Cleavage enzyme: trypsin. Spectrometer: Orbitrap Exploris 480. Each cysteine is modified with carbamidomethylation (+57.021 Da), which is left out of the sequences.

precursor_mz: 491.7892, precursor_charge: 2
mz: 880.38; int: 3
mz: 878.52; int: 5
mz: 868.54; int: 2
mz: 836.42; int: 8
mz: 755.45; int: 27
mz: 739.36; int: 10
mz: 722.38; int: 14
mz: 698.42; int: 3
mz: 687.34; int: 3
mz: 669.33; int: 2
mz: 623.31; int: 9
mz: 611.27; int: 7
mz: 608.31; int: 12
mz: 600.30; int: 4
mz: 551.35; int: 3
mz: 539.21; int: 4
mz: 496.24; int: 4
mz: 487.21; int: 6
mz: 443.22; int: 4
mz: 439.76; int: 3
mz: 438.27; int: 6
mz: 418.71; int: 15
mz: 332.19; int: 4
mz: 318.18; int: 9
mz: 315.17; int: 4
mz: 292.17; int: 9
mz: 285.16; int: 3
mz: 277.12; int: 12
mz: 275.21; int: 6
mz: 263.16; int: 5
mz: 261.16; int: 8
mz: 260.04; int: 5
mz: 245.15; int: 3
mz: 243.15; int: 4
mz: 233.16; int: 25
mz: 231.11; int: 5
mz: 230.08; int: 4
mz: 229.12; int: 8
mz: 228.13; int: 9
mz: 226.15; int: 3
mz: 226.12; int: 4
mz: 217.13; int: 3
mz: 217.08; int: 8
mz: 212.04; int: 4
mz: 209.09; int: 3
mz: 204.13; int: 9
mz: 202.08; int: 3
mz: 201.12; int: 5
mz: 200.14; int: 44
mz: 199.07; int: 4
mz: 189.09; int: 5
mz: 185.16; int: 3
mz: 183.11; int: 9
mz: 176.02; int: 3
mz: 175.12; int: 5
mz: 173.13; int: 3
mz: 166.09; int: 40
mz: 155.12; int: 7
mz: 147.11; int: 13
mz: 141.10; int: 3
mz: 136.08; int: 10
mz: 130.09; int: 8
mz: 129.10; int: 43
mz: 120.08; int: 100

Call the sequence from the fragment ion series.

At charge 2+, a precursor m/z of 491.7892 gives a neutral mass of 981.564 Da.

Reading from the C-terminal end, the y series starts at water plus a proton (19.018):
y1 147.11: +128.09 = K
y2 275.21: +128.10 = K
y3 438.27: +163.06 = Y
y4 551.35: +113.08 = L/I
y5 698.42: +147.07 = F
y6 755.45: +57.03 = G
From the final y ion to the full peptide (MH+): 227.12 = a mass that would fit A + R, or L/I + N, or Q + V

b fragments, read from the N-terminus, starting with one proton (1.007):
b2 228.13: +227.12 = a mass that would fit A + R, or L/I + N, or Q + V
b3 285.16: +57.03 = G

Sequence with mass gaps: [gap 227.12]GFLYKK. Mass does not tell L from I, so L stands for either.

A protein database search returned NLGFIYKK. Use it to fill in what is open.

NL weighs 227.127, for the gap of 227.12.
Whole peptide: calculated 981.565 Da, measured 981.564.

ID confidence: 99%
Interpreted peaks: 120.08 [immonium F], 129.10 [y(1)-H2O], 130.09 [y(1)-NH3], 136.08 [immonium Y], 147.11 [y(1)], 200.14 [a(2)], 228.13 [b(2)], 275.21 [y(2)], 285.16 [b(3)], 318.18 [int. LGF], 438.27 [y(3)], 551.35 [y(4)], 698.42 [y(5)], 755.45 [y(6)]